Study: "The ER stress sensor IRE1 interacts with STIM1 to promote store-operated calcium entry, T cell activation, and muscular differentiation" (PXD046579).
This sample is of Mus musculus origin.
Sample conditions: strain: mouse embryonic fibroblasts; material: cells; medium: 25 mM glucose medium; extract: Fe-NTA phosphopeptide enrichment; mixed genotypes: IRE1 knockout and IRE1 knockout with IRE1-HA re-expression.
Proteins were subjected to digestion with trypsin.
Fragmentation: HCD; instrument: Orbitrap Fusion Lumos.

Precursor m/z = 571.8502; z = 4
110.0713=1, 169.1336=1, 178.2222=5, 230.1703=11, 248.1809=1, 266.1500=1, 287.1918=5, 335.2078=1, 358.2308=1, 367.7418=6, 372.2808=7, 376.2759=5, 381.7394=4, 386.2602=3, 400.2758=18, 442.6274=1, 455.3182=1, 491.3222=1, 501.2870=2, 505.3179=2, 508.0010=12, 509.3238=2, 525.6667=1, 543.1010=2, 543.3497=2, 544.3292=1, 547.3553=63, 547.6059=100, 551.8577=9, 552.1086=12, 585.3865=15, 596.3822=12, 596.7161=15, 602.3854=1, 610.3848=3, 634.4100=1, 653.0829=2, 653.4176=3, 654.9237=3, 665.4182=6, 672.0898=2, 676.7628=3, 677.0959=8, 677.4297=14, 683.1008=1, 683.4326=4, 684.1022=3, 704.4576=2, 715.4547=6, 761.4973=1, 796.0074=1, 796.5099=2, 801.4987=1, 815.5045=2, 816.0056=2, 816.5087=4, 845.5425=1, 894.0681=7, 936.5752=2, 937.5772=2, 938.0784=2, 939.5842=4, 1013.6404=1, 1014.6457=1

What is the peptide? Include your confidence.
(+229.16)-GIPVS(+79.97)PVRPK(+229.16)PIEK(+229.16), 0.99

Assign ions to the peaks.
- y1+, 376.2759
- y2+, 505.3179
- y4+, 715.4547
- y4++, 358.2308
- y6++, 585.3865
- y7+++, 442.6274
- y9++, 761.4973
- y9+++, 508.0010
- b1+, 287.1918
- b2+, 400.2758
- y7-NH3++, 654.9237
- y8-NH3++, 704.4576
- y10-H3PO4++, 796.0074
- y11-H3PO4++, 845.5425
- y12-H3PO4++, 894.0681
- b5-H3PO4+, 665.4182
- b8-H3PO4++, 509.3238
- a2+, 372.2808
- precursor-H3PO4++++, 547.3553
- cleaved tag, 230.1703
- precursor-H3PO4++++ M+1, 547.6059
- y10-H3PO4++ M+1, 796.5099

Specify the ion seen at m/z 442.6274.
mz=442.6274; ion=y7+++; description=the last 7 residues (RPKPIEK), charge 3+

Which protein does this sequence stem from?
SH3 and PX domain-containing protein 2A (Sh3pxd2a, O89032), residues 1043 to 1056.

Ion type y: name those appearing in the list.
y1, y2, y4, y6, y7 and y9.